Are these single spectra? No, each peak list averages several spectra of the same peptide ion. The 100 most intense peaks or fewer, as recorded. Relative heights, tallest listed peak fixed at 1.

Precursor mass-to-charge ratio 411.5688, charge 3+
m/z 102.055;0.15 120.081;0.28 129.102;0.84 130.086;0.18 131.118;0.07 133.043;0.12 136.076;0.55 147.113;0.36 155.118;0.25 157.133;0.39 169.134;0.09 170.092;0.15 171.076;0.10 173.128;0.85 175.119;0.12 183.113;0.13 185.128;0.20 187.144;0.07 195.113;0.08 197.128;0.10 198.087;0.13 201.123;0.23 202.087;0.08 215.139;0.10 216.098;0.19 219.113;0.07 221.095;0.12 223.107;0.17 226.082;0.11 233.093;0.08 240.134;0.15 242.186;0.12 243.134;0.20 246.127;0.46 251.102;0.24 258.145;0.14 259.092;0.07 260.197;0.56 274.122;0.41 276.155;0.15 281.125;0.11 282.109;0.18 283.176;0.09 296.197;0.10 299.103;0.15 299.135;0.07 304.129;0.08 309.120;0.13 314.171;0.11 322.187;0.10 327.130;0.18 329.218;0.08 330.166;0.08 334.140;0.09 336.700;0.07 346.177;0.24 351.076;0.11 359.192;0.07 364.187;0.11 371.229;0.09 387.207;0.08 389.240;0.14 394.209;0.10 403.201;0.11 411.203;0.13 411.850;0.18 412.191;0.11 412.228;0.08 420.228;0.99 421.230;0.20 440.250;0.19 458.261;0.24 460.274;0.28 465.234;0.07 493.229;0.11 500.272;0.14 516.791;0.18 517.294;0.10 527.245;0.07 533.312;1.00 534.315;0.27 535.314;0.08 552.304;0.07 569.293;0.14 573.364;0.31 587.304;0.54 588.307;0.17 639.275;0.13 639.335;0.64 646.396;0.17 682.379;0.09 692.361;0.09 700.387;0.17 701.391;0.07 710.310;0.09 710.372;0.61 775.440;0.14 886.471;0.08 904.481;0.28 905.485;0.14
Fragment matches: 147.113 (y(1) +K), 260.197 (y(2) +L), 420.228 (y(3) +C(+57.02)), 533.312 (y(4) +L), 646.396 (y(5) +L), 775.440 (y(6) +E), 904.481 (y(7) +E), 516.791 (y(8)(2+) +K), 201.123 (b(2) +SL), 329.218 (b(3) +K), 458.261 (b(4) +E), 587.304 (b(5) +E), 700.387 (b(6) +L), 129.102 (y(1)-H2O), 130.086 (y(1)-NH3), 242.186 (y(2)-H2O), 403.201 (y(3)-NH3), 886.471 (y(7)-H2O), 183.113 (b(2)-H2O), 440.250 (b(4)-H2O), 569.293 (b(5)-H2O), 682.379 (b(6)-H2O), 173.128 (a(2)), 371.229 (int LKE), 387.207 (int LLC(+57.02)), 500.272 (int LKEE), 102.055 (immonium E), 133.043 (immonium C(cam)), 421.230 (y(3) 13C), 517.294 (y(8)(2+) 13C), 534.315 (y(4) 13C), 535.314 (y(4) 13C2), 588.307 (b(5) 13C), 701.391 (b(6) 13C), 905.485 (y(7) 13C)
Best hit: SLKEELLC(+57.02)LK
Match probability: 99%
Matched intensity: 47%
Bond coverage: 8 of 9
Residues whose order the peaks leave open: S1-L2

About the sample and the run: The sample is from Homo sapiens. Which fragmentation method? HCD.